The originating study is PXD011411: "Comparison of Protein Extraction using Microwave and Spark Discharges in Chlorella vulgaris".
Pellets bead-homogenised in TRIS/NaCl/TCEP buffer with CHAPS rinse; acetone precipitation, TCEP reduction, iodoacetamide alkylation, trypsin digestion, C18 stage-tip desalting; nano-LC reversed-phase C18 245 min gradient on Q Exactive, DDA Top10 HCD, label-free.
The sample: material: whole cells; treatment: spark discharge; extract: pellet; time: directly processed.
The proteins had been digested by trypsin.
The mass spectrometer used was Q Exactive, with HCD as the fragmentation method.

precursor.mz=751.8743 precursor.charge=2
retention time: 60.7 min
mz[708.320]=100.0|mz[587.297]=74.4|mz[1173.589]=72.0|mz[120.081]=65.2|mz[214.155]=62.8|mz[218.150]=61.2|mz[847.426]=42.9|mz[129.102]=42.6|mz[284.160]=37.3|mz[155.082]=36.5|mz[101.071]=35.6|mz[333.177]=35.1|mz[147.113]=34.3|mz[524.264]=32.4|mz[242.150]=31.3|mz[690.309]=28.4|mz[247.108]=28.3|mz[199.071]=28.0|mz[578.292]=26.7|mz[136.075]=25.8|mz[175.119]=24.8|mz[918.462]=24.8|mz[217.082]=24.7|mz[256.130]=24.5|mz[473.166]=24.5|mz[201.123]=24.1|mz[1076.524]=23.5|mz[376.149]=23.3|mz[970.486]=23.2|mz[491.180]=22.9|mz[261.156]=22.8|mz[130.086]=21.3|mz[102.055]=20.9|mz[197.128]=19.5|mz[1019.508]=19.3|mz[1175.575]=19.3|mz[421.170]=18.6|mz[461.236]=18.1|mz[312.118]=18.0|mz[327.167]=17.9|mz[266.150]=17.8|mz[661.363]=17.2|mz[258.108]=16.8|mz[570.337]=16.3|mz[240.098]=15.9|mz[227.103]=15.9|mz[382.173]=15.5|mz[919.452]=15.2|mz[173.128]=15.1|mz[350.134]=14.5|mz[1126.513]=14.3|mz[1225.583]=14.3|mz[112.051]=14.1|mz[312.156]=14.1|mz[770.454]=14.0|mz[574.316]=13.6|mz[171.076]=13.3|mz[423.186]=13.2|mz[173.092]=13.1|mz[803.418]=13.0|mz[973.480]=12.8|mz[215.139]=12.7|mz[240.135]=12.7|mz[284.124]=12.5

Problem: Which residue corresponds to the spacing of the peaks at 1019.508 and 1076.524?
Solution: The step is 57.016; glycine (G) has residue mass 57.021 and matches it.

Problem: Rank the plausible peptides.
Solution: ESIPGTAGELTSNAR (confidence 99%)

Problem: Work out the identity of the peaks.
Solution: 102.055 -> a1 | 175.119 -> y1 | 199.071 -> b2-18 | 217.082 -> b2 | 240.098 -> internal AGE-18 | 256.130 -> internal PGT | 258.108 -> internal AGE | 312.156 -> b3-18 | 327.167 -> internal PGTA | 578.292 -> y12-18^2 | 587.297 -> y12^2 | 661.363 -> y6 | 847.426 -> y8 | 918.462 -> y9 | 1019.508 -> y10 | 1076.524 -> y11 | 1173.589 -> y12

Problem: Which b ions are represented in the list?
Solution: b2.

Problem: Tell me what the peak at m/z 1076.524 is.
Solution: At m/z 1076.524: y11, corresponding to the last 11 residues (GTAGELTSNAR), charge 1+.